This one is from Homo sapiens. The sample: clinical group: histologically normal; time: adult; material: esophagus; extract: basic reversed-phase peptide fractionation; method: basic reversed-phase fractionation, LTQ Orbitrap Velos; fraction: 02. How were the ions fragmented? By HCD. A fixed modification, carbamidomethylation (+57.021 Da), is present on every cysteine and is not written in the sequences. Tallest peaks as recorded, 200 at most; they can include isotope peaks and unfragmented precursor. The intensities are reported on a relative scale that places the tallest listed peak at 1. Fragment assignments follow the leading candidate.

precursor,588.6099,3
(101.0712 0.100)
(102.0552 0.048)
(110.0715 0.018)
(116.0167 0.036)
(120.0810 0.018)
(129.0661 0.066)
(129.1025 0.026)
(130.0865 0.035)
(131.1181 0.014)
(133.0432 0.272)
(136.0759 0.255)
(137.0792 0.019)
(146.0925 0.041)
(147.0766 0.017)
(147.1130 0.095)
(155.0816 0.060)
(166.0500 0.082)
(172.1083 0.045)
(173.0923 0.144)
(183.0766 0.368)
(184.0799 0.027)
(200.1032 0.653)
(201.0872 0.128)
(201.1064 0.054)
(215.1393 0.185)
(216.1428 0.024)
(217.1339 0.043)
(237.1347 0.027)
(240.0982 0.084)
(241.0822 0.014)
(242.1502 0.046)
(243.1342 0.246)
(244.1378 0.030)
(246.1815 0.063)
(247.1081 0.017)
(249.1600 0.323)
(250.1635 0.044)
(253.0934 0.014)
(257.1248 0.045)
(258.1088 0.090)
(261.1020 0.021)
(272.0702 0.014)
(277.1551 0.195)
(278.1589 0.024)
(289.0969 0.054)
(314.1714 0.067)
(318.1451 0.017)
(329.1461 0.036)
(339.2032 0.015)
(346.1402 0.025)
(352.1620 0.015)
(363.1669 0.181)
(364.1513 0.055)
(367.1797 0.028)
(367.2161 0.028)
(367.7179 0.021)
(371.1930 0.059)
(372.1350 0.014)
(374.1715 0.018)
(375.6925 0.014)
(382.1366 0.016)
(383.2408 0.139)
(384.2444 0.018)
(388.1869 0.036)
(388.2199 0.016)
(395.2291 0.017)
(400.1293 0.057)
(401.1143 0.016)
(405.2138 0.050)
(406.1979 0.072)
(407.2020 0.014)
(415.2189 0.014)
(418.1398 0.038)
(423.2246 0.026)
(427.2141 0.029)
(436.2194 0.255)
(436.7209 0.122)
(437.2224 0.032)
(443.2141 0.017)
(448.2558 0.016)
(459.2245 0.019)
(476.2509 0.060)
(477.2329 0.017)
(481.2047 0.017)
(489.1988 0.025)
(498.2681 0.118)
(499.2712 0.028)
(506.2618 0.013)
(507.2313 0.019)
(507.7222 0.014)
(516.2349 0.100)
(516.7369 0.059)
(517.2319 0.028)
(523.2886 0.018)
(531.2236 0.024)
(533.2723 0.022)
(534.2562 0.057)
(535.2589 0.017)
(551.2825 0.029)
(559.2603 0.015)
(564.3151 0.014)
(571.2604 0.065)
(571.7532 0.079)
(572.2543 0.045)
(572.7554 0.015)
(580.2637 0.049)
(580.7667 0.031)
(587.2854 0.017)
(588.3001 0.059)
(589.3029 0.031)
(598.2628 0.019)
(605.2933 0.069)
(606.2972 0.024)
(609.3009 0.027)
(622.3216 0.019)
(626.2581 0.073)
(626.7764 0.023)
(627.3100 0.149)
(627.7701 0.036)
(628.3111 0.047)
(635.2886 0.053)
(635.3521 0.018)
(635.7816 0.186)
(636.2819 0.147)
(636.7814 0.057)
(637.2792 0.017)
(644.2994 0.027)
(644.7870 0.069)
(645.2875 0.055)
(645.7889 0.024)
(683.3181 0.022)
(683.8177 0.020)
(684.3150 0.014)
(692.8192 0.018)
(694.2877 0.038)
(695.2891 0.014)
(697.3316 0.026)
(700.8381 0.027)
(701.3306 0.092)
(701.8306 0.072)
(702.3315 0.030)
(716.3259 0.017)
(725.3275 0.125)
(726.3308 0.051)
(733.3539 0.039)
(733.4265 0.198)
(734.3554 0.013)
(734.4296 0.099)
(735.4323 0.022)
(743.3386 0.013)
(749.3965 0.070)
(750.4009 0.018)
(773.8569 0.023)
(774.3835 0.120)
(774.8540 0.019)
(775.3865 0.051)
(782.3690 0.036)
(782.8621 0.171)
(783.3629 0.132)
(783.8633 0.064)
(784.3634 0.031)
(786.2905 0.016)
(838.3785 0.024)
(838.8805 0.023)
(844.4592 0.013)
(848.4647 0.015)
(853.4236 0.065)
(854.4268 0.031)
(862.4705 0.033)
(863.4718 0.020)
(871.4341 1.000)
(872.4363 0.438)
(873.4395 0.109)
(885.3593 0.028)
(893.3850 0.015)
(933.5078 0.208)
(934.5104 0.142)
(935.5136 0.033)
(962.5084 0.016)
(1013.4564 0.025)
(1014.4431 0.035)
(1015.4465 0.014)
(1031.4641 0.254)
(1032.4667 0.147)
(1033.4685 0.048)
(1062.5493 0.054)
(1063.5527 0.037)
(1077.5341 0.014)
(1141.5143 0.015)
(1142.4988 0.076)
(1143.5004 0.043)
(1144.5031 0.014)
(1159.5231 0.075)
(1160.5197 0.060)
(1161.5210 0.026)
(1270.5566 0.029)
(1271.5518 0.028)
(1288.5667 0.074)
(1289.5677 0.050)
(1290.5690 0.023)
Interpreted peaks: 147.1130 -> y_1 +K, 246.1815 -> y_2 +V, 383.2408 -> y_3 +H, 498.2681 -> y_4 +D, 627.3100 -> y_5 +E, 774.3835 -> y_6 +F, 871.4341 -> y_7 +P, 436.2194 -> y_7++, 1031.4641 -> y_8 +C, 516.2349 -> y_8++, 1159.5231 -> y_9 +Q, 580.2637 -> y_9++, 1288.5667 -> y_10 +Q(+0.98), 644.7870 -> y_10++, 701.3306 -> y_11++ +L, 782.8621 -> y_12++ +Y, 200.1032 -> b_2 +AQ, 363.1669 -> b_3 +Y, 476.2509 -> b_4 +L, 605.2933 -> b_5 +Q(+0.98), 733.3539 -> b_6 +Q, 893.3850 -> b_7 +C, 129.1025 -> y_1-H2O, 130.0865 -> y_1-NH3, 609.3009 -> y_5-H2O, 853.4236 -> y_7-H2O, 427.2141 -> y_7-H2O++, 1013.4564 -> y_8-H2O, 1014.4431 -> y_8-NH3, 507.2313 -> y_8-H2O++, 507.7222 -> y_8-NH3++, 1141.5143 -> y_9-H2O, 1142.4988 -> y_9-NH3, 571.2604 -> y_9-H2O++, 571.7532 -> y_9-NH3++, 1270.5566 -> y_10-H2O, 635.7816 -> y_10-H2O++, 692.8192 -> y_11-NH3++, 773.8569 -> y_12-H2O++, 838.3785 -> y_13-NH3++, 183.0766 -> b_2-NH3, 346.1402 -> b_3-NH3, 459.2245 -> b_4-NH3, 716.3259 -> b_6-NH3, 172.1083 -> a_2, 448.2558 -> a_4, 215.1393 -> int. LQ(+0.98)-CO, 237.1347 -> int. HV, 243.1342 -> int. LQ(+0.98), 249.1600 -> int. YL-CO, 253.0934 -> int. DH, 258.1088 -> int. Q(+0.98)Q, 261.1020 -> int. QC-CO, 277.1551 -> int. YL, 289.0969 -> int. QC, 352.1620 -> int. DHV, 371.1930 -> int. LQ(+0.98)Q, 374.1715 -> int. PFE, 382.1366 -> int. EDH, 405.2138 -> int. QYL, 406.1979 -> int. YLQ(+0.98), 418.1398 -> int. Q(+0.98)QC, 481.2047 -> int. EDHV, 489.1988 -> int. PFED, 531.2236 -> int. LQ(+0.98)QC, 534.2562 -> int. QYLQ(+0.98), 626.2581 -> int. PFEDH, 725.3275 -> int. PFEDHV, 101.0712 -> imm(Q), 102.0552 -> imm(E), 110.0715 -> imm(H), 120.0810 -> imm(F), 133.0432 -> imm(C(cam)), 136.0759 -> imm(Y), 137.0792 -> imm(Y) isotope, 184.0799 -> b_2-NH3 isotope, 201.1064 -> b_2 isotope, 216.1428 -> int. LQ(+0.98)-CO isotope, 244.1378 -> int. LQ(+0.98) isotope, 250.1635 -> int. YL-CO isotope, 278.1589 -> int. YL isotope, 384.2444 -> y_3 isotope, 407.2020 -> int. YLQ(+0.98) isotope, 436.7209 -> y_7++ isotope, 437.2224 -> y_7++ 2nd isotope, 499.2712 -> y_4 isotope, 516.7369 -> y_8++ isotope, 535.2589 -> int. QYLQ(+0.98) isotope, 572.2543 -> y_9-NH3++ isotope, 572.7554 -> y_9-NH3++ 2nd isotope, 580.7667 -> y_9++ isotope, 606.2972 -> b_5 isotope, 628.3111 -> y_5 isotope, 636.2819 -> y_10-H2O++ isotope, 636.7814 -> y_10-H2O++ 2nd isotope, 637.2792 -> y_10-H2O++ 3rd isotope, 645.2875 -> y_10++ isotope, 645.7889 -> y_10++ 2nd isotope, 701.8306 -> y_11++ isotope, 702.3315 -> y_11++ 2nd isotope, 726.3308 -> int. PFEDHV isotope, 734.3554 -> b_6 isotope, 775.3865 -> y_6 isotope, 783.3629 -> y_12++ isotope, 783.8633 -> y_12++ 2nd isotope, 784.3634 -> y_12++ 3rd isotope, 838.8805 -> y_13-NH3++ isotope, 854.4268 -> y_7-H2O isotope, 872.4363 -> y_7 isotope, 873.4395 -> y_7 2nd isotope, 1015.4465 -> y_8-NH3 isotope, 1032.4667 -> y_8 isotope, 1033.4685 -> y_8 2nd isotope, 1143.5004 -> y_9-NH3 isotope, 1144.5031 -> y_9-NH3 2nd isotope, 1160.5197 -> y_9 isotope, 1161.5210 -> y_9 2nd isotope, 1271.5518 -> y_10-H2O isotope, 1289.5677 -> y_10 isotope, 1290.5690 -> y_10 2nd isotope
Possible peptides:
1) AQYLQ(+0.98)QCPFEDHVK: almost certain, 99%
Chemical formula: C78H114N20O25S; Theoretical neutral mass: 1762.7985 Da; Precursor error: +5.3 ppm; Matched intensity: 77%; Backbone bonds with an ion: 12 of 13; Protein: Albumin (ALB, P02768); Location: 52-65; Residues whose order the peaks leave open: A1-Q2